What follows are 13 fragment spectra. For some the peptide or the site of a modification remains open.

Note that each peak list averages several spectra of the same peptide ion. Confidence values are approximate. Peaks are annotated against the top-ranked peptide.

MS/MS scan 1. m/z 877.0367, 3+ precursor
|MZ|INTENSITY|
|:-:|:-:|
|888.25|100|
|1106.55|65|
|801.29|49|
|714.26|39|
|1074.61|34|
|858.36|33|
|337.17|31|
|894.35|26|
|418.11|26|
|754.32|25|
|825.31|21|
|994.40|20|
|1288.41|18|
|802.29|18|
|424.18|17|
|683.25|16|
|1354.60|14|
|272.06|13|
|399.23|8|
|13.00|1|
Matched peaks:
  272.06 y4 2+
  714.26 y6
  801.29 y7
  888.25 y8
  1288.41 y12
  1106.55 y22 2+
  418.11 b4
  683.25 b7
  754.32 b8
  894.35 b10-H2O
  802.29 y7 M+1
Peptide: SNESPPAASAATQEDDGLSSGDM[Oxidation]GYR
Assignment confidence: very likely

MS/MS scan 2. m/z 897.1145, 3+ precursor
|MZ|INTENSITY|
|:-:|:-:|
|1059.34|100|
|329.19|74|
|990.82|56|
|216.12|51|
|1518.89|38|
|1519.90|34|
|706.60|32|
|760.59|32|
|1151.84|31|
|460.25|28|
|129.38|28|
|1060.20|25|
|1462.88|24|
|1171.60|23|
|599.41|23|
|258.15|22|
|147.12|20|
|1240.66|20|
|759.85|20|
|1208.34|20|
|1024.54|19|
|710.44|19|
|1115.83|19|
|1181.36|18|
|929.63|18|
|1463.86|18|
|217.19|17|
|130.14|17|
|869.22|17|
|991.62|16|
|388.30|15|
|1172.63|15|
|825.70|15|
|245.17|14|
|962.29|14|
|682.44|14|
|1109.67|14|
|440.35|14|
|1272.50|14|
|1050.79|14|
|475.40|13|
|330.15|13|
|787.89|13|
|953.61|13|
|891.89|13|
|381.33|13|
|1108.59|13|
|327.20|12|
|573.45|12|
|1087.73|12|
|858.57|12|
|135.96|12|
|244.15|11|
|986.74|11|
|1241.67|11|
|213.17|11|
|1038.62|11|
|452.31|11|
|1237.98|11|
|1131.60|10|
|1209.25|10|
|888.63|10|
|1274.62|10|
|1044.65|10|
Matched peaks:
  147.12 y1
  388.30 y3
  1044.65 y8
  1274.62 y10
  1518.89 y12
  759.85 y12 2+
  869.22 y14 2+
  962.29 y16 2+
  990.82 y17 2+
  1059.34 y18 2+
  706.60 y18 3+
  1115.83 y19 2+
  1181.36 y20 2+
  787.89 y20 3+
  1237.98 y21 2+
  825.70 y21 3+
  216.12 b2
  329.19 b3
  460.25 b4
  573.45 b5
  710.44 b6
  1024.54 b10
  1171.60 b11
  1151.84 b20 2+
  1208.34 b21 2+
  1272.50 b22 2+
  258.15 y2-NH3
  682.44 a6 or b18 3+
  1172.63 b11 M+1
  1519.90 y12 M+1
Peptide: SQLMIHGADAFPFTEERLEELQK
Assignment confidence: near certain

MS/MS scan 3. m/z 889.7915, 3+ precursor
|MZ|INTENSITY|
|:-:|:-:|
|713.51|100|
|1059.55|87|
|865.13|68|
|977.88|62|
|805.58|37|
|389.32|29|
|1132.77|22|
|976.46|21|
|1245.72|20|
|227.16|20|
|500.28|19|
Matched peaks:
  389.32 y3
  713.51 y6
  500.28 b4
  1059.55 b9
  1245.72 b10
  865.13 b14 2+
  977.88 b16 2+
Peptide: RLTEEFGPEWAM[Oxidation]QHIIPQVLEK
Assignment confidence: very likely

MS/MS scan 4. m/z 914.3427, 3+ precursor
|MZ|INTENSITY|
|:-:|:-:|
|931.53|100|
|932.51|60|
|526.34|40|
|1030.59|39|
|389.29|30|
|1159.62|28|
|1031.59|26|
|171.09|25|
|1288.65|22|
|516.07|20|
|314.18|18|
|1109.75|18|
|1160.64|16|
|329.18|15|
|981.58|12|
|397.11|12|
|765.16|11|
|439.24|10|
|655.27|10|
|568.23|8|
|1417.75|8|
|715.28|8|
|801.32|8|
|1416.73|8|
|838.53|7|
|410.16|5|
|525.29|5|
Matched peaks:
  389.29 y3
  526.34 y4
  931.53 y8
  1030.59 y9
  1159.62 y10
  1288.65 y11
  1416.73 y12
  1109.75 y19-H3PO4 2+
  715.28 b6-H3PO4
  516.07 y13 3+ or y9 2+
  932.51 y8 M+1
  1031.59 y9 M+1
  1160.64 y10 M+1
  1417.75 y12 M+1
Peptide: S[Phospho]EEEEESS[Phospho]EEQEEVGQGYHTIR
Assignment confidence: long shot
Lower-ranked matches: S[Phospho]EEEEES[Phospho]SEEQEEVGQGYHTIR (long shot); SEEEEES[Phospho]S[Phospho]EEQEEVGQGYHTIR (long shot)
The fragments leave the site open.

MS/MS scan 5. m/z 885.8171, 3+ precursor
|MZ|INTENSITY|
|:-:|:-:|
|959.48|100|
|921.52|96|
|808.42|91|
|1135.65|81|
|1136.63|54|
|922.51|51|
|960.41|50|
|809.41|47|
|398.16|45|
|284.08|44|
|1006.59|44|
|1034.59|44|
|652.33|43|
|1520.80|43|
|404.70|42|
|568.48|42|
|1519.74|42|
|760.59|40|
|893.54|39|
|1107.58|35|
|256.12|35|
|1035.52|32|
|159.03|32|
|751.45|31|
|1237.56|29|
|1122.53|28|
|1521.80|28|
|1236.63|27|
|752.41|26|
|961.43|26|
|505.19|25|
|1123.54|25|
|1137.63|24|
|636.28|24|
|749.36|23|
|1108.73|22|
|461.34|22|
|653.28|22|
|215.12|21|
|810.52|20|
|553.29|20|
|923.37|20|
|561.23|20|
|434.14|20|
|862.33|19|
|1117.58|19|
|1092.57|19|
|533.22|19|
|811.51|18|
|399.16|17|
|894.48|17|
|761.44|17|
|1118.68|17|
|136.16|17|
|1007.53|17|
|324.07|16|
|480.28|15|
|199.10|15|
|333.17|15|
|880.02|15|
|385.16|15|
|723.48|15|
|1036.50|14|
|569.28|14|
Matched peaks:
  333.17 y2
  434.14 y3
  505.19 y4
  636.28 y5
  749.36 y6
  862.33 y7
  959.48 y8
  480.28 y8 2+
  1122.53 y9
  1237.56 y10
  1520.80 y12
  760.59 y12 2+
  553.29 b5
  652.33 b6
  751.45 b7
  808.42 b8
  404.70 b8 2+
  921.52 b9
  461.34 b9 2+
  1034.59 b10
  1135.65 b11
  568.48 b11 2+
  893.54 a9
  1006.59 a10
  880.02 parent-H2O 3+
  136.16 imm. Y
  159.03 imm. W
  653.28 b6 M+1
  809.41 b8 M+1
  922.51 b9 M+1
  960.41 y8 M+1
  1035.52 b10 M+1
  1123.54 y9 M+1
  1136.63 b11 M+1
  1521.80 y12 M+1
Peptide: REPIGVVGLITPWN[Deamidated]YPLLMATWK
Assignment confidence: near certain

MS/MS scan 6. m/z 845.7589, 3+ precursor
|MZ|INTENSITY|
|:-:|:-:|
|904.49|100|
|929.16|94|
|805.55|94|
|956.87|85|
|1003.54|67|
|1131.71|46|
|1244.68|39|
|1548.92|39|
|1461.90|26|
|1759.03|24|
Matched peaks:
  805.55 y7
  904.49 y8
  1003.54 y9
  1131.71 y10
  1244.68 y11
  956.87 y18 2+
Peptide: VMFDMGPPISSELQVVSFHTVSK
Assignment confidence: very likely

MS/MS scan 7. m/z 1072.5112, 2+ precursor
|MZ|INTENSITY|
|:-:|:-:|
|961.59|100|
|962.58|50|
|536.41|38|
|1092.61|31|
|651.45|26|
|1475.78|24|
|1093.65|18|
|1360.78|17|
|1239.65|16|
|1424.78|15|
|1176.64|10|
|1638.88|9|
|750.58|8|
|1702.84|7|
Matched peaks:
  536.41 y4
  651.45 y5
  750.58 y6
  961.59 y8
  1092.61 y9
  1239.65 y10
  1424.78 y12
  1702.84 y14
  1475.78 b13-H2O
  962.58 y8 M+1
  1093.65 y9 M+1
Peptide: VLQTYN[Deamidated]GQM[Oxidation]MPNVDLTFR
Assignment confidence: likely
Lower-ranked matches: VLQTYN[Deamidated]GQMM[Oxidation]PNVDLTFR (long shot)
The fragments leave the site open.

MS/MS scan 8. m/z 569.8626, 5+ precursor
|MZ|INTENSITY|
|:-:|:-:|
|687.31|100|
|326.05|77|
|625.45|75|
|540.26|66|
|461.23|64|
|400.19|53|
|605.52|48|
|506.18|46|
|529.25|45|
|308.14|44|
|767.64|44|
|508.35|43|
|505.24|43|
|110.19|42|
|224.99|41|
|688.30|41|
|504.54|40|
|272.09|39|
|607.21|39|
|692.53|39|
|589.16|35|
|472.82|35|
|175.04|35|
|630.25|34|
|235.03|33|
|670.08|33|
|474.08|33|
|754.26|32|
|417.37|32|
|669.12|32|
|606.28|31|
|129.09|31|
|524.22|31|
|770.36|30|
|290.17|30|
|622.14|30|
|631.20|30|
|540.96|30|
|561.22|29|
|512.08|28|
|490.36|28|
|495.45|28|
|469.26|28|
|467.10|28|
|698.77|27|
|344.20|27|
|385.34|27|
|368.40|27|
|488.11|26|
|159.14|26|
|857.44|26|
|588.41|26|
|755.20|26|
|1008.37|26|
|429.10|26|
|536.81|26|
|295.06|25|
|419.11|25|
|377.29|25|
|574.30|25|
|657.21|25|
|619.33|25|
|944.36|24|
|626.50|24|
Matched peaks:
  175.04 y1
  272.09 y2
  400.19 y3
  529.25 y4
  630.25 y5
  687.31 y6
  344.20 y6 2+
  1008.37 y9
  698.77 y13 2+
  767.64 y14 2+
  588.41 y16 3+
  669.12 y18 3+
  326.05 b3
  524.22 b5
  754.26 b7
  657.21 b12 2+
  110.19 imm. H
  688.30 y6 M+1
Peptide: TSHPTTESNQTQHSVMASSM[Oxidation]GTEKPR
Assignment confidence: near certain

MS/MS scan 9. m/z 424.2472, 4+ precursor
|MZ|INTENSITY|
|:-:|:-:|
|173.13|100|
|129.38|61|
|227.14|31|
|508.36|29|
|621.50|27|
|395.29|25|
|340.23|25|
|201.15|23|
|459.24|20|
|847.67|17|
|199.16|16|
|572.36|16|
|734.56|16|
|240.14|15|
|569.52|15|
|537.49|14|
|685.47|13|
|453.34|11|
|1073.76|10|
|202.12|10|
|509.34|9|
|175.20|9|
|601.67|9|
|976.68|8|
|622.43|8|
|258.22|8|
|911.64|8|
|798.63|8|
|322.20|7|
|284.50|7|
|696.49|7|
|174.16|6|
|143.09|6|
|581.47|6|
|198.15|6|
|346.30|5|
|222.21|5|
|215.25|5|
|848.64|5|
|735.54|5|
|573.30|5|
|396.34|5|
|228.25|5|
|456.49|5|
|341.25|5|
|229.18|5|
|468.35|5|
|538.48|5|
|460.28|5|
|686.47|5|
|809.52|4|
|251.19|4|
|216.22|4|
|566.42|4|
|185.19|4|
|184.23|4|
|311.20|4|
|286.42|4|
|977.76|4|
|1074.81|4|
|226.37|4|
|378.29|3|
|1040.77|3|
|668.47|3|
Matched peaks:
  175.20 y1
  322.20 y2
  459.24 y3
  572.36 y4
  685.47 y5
  798.63 y6
  911.64 y7
  456.49 y7 2+
  1040.77 y8
  569.52 y9 2+
  201.15 b2
  668.47 y5-NH3
  173.13 a2
  460.28 y3 M+1
  573.30 y4 M+1
  686.47 y5 M+1
Peptide: SLVEKPELLLLHM[Oxidation]R
Assignment confidence: near certain

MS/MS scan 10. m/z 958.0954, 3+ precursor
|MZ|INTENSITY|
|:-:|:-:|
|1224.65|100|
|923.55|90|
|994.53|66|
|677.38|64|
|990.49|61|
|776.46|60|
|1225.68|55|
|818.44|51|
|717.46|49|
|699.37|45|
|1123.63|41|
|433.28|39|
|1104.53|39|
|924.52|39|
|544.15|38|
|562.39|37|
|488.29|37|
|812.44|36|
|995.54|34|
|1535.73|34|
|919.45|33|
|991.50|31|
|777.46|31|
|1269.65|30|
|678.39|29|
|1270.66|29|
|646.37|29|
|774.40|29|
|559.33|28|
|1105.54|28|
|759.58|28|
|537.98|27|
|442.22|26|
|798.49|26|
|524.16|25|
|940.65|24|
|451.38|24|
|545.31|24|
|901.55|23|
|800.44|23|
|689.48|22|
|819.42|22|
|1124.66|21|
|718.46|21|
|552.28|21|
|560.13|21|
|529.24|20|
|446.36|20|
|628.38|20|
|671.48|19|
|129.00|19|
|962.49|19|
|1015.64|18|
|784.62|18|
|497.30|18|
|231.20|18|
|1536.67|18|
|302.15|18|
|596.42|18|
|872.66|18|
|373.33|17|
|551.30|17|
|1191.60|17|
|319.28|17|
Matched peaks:
  319.28 y3
  433.28 y4
  562.39 y5
  677.38 y6
  776.46 y7
  923.55 y8
  994.53 y9
  1123.63 y10
  1224.65 y11
  784.62 y14 2+
  373.33 b3
  488.29 b4
  559.33 b5
  646.37 b6
  717.46 b7
  818.44 b8
  919.45 b9
  990.49 b10
  1104.53 b11
  1191.60 b12
  596.42 b12 2+
  1535.73 b15
  302.15 y3-NH3
  628.38 b6-H2O
  699.37 b7-H2O
  800.44 b8-H2O
  901.55 b9-H2O
  759.58 b15-H2O 2+
  962.49 a10
  678.39 y6 M+1
  718.46 b7 M+1
  777.46 y7 M+1
  819.42 b8 M+1
  924.52 y8 M+1
  991.50 b10 M+1
  995.54 y9 M+1
  1124.66 y10 M+1
  1225.68 y11 M+1
  1536.67 b15 M+1
Peptide: RTDDASATTANSNDDITEAFVDENTAK
Assignment confidence: near certain

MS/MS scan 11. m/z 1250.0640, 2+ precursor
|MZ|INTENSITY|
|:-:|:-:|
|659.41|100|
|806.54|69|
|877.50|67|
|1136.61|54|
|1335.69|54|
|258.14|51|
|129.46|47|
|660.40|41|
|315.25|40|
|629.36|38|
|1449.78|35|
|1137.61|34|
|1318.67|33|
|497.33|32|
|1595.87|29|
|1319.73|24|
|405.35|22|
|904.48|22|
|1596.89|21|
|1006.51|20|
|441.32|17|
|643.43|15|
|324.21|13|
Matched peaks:
  659.41 y5
  806.54 y6
  877.50 y7
  1136.61 y9
  1335.69 y11
  1595.87 y13
  258.14 b3
  904.48 b8
  315.25 y3-H2O
  1318.67 y11-NH3
  629.36 b6-H2O
  660.40 y5 M+1
  1137.61 y9 M+1
  1319.73 y11-NH3 M+1
  1596.89 y13 M+1
Peptide: SIGEMEQEFLQAMQAFYYEGK
Assignment confidence: very likely

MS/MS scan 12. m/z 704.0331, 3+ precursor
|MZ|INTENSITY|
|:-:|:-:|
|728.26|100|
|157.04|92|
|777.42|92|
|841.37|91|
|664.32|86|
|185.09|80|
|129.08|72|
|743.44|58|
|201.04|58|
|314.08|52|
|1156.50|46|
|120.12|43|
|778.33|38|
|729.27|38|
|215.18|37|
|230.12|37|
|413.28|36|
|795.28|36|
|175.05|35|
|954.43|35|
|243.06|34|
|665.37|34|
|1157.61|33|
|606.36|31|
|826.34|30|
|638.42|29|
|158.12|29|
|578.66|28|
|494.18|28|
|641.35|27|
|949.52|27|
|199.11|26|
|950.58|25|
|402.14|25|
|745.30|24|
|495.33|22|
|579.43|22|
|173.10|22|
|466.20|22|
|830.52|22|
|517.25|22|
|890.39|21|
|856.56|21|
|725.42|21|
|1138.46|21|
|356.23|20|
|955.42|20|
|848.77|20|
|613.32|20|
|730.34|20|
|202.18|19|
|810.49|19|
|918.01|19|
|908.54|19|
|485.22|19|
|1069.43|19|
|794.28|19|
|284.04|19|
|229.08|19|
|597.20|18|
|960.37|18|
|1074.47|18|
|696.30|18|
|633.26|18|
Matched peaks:
  175.05 y1
  494.18 y4
  641.35 y5
  728.26 y6
  841.37 y7
  954.43 y8
  1069.43 y9
  890.39 y16 2+
  743.44 b7
  856.56 b8
  1156.50 b11
  578.66 b11 2+
  157.04 y1-H2O
  229.08 y2-NH3
  314.08 b3-NH3
  120.12 imm. F
  729.27 y6 M+1
  955.42 y8 M+1
  1157.61 b11 M+1
Peptide: TTKPSLDLANDILSM[Oxidation]FTAR
Assignment confidence: near certain

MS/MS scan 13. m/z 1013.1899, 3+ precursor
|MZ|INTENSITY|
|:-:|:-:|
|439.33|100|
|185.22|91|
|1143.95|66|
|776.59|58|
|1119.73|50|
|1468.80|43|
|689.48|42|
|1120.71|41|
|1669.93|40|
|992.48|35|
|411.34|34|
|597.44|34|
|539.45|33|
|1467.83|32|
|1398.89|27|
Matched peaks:
  439.33 y3
  689.48 y5
  776.59 y6
  1119.73 y9
  1467.83 y12
  1669.93 y14
  1143.95 y20 2+
  185.22 a2
  1120.71 y9 M+1
Peptide: VLLIVNVASQ[Deamidated]C[Carbamidomethyl]GLTTANYTELSHIYEK
Assignment confidence: toss-up
Lower-ranked matches: VLLIVN[Deamidated]VASQC[Carbamidomethyl]GLTTANYTELSHIYEK (long shot); VLLIVNVASQC[Carbamidomethyl]GLTTAN[Deamidated]YTELSHIYEK (long shot)
The fragments leave the site open.

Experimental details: The sample derives from Zea mays. Precursors were fragmented using HCD. Fragments were measured at unit resolution, so match them within 0.5 m/z.